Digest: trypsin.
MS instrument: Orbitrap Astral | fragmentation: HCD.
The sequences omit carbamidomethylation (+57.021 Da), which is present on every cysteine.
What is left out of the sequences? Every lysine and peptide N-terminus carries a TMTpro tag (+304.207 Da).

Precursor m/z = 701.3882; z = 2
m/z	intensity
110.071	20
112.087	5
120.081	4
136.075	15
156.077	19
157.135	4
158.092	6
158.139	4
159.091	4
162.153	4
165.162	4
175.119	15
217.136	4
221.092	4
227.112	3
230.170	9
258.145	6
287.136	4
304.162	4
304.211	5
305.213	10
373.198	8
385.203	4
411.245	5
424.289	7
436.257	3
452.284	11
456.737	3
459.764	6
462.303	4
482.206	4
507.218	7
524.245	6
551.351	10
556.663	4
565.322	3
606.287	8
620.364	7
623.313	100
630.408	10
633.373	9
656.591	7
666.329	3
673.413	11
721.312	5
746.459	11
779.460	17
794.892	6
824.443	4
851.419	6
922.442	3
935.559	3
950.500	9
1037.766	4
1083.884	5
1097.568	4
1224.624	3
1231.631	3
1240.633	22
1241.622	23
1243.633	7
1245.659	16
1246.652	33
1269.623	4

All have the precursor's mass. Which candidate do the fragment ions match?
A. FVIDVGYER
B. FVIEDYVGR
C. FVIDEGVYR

A, peptide FVIDVGYER. Matched ions (b and y): 10 for A, 5 for B and 7 for C.

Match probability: 99%
Interpreted peaks:
ion	m/z
immonium R-NH3	112.087
immonium F	120.081
immonium Y	136.075
y1-NH3	158.092
y1	175.119
int(GY)	221.092
y2-NH3	287.136
y2	304.162
cleaved tag	305.213
a1	424.289
b1	452.284
y4-NH3	507.218
y4	524.245
b2	551.351
y5-NH3	606.287
y5	623.313
y6-NH3	721.312
b4	779.460
y7	851.419
b6	935.559
y8	950.500